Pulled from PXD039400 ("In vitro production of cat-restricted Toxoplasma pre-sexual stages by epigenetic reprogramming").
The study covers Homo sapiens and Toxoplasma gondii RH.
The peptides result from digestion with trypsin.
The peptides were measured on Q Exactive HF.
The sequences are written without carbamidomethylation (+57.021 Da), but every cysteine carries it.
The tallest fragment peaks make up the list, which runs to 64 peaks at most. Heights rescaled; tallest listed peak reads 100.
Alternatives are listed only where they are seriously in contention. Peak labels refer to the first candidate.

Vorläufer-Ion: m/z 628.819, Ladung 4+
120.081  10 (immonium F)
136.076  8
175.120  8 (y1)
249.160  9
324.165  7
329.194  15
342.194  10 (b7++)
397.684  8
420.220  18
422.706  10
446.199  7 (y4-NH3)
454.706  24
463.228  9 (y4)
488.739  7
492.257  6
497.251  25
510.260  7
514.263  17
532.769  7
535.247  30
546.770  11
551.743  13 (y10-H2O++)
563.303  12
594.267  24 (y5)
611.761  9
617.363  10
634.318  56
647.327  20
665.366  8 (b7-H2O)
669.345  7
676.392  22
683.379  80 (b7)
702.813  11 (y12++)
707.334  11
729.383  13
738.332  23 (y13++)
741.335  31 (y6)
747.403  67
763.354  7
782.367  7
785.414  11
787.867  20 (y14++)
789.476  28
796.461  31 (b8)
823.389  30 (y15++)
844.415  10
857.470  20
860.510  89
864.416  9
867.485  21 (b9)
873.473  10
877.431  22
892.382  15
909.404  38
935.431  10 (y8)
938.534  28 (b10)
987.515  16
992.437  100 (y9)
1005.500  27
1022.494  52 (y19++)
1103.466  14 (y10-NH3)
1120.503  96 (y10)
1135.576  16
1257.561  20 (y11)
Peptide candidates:
1. KPTAAVDLAAVAFHQGGHFMSNSR | secure, 99%
Formula: C110H170N34O32S; Calculated monoisotopic mass: 2511.2441 Da; Explained intensity: 46%; Cleavages seen: 15 of 23; Source protein: Putative activating signal cointegrator 1 complex subunit 3 family 1 ASCC3L1 (BN1205_063760, A0A125YK31); Species: Toxoplasma gondii; Measured neutral mass: 2511.247 Da